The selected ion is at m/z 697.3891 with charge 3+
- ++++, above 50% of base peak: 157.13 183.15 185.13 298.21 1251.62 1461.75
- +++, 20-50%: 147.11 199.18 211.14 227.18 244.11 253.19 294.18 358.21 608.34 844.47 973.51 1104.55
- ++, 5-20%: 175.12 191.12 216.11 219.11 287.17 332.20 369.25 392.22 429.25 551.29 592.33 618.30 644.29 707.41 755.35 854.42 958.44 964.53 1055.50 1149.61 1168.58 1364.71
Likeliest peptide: LAILAFPIFMEHVSNIFK, near certain, 99%
Calculated monoisotopic mass: 2089.1434 Da
Precursor mass error: +1.0 ppm
Matched intensity: 80%
Bonds covered: 12 of 17
Taxon: Plasmodium falciparum
Order taken from the database: L1-A2, L4-F6, S14-I16
Assigned peaks: 147.11 [y1], 157.13 [a2], 183.15 [int(PI-CO)], 185.13 [b2], 191.12 [int(AF-CO)], 199.18 [int(IL-CO)], 211.14 [int(PI)], 219.11 [int(AF)], 227.18 [int(IL)], 294.18 [y2], 298.21 [b3], 332.20 [int(LAF)], 358.21 [int(FPI)], 369.25 [int(AILA)], 429.25 [int(LAFP)], 608.34 [y5], 618.30 [int(PIFME)], 707.41 [y6], 755.35 [int(PIFMEH)], 844.47 [y7], 973.51 [y8], 1104.55 [y9], 1251.62 [y10], 1364.71 [y11], 1461.75 [y12]

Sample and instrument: Sample organism: Plasmodium falciparum 3D7. The study asks whether Plasmodium falciparum has a Mediator complex. It identifies interaction partners of the conserved Mediator subunit PfMed31 by co-immunoprecipitation of HA-tagged PfMed31 from parasites, followed by mass spectrometry. Only one pull-down run is deposited. Co-immunoprecipitation of HA-tagged PfMed31 from P. falciparum 3D7 parasites; bound proteins analysed by LC-MS/MS on a Q Exactive. Recorded for this sample: strain: 3D7; genotype: PfMed31 HA-tagged; treatment: bait: PfMed31-HA. Digested with trypsin. Which instrument? Q Exactive.